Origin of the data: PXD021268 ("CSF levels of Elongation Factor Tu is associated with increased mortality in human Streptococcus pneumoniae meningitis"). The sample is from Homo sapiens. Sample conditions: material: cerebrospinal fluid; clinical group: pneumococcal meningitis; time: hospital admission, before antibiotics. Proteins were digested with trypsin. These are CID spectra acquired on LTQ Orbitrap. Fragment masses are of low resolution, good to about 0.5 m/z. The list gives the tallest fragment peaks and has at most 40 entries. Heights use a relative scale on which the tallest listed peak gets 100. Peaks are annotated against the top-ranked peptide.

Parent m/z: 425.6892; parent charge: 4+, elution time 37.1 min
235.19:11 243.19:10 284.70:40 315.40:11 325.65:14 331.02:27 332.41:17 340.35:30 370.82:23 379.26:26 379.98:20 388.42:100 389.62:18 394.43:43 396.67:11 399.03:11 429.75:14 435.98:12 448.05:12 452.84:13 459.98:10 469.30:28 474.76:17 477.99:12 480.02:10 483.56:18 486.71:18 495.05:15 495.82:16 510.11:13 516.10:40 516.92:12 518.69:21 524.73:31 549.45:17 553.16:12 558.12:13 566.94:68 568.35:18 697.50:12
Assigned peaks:
ion	m/z
y3	332.41
y4	469.30
y5	568.35
y5++	284.70
y6	697.50
y7++	399.03
y9++	495.82
b7++	452.84
b9++	566.94
Shortlist:
1) FNWYVDGVEVHNAK, carrying a sodium ion in place of a proton (+21.982 Da) at an undetermined site | probable